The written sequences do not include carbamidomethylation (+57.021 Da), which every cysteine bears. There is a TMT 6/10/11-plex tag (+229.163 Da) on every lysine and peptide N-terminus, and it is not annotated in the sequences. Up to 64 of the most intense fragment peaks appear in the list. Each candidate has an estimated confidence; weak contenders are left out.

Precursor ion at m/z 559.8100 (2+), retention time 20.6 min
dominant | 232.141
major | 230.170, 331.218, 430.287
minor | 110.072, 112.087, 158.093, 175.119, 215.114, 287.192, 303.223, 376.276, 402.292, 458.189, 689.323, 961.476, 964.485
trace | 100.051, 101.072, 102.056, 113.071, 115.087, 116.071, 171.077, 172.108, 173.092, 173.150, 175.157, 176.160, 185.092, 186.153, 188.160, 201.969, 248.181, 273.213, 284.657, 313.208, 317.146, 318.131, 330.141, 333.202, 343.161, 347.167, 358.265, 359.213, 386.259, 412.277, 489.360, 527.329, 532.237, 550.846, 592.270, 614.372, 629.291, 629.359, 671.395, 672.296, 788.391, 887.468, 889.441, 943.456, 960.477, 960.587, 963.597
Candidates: {"TVPSGTDGR": "high, 90%"}
Chemical formula: C43[13C]4H80N13[15N]O17 | Monoisotopic mass: 1117.5930 Da | Mass error: +11.1 ppm | Share of listed intensity explained: 64% | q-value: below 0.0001 | Taxon: Mus musculus | Measured neutral mass: 1117.605 Da
Peak identities:
m/z 112.087: R-17 immonium
m/z 158.093: y1-17
m/z 175.119: y1
m/z 185.092: int. PS
m/z 215.114: y2-17
m/z 230.170: cleaved tag
m/z 232.141: y2
m/z 303.223: a1
m/z 330.141: y3-17
m/z 331.218: b1
m/z 343.161: int. PSGT
m/z 347.167: y3
m/z 402.292: a2
m/z 412.277: b2-18
m/z 430.287: b2
m/z 458.189: int. PSGTD
m/z 592.270: y6
m/z 614.372: b4
m/z 671.395: b5
m/z 672.296: y7-17
m/z 689.323: y7
m/z 788.391: y8
m/z 887.468: b7

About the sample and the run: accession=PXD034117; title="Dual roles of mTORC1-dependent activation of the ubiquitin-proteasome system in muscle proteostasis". Source species: Mus musculus. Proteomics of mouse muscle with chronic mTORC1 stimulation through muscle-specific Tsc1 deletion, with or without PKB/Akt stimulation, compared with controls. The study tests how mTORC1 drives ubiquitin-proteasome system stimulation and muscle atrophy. The sample: material: skeletal muscle. Digestion protease: trypsin. Acquisition instrument: Q Exactive HF.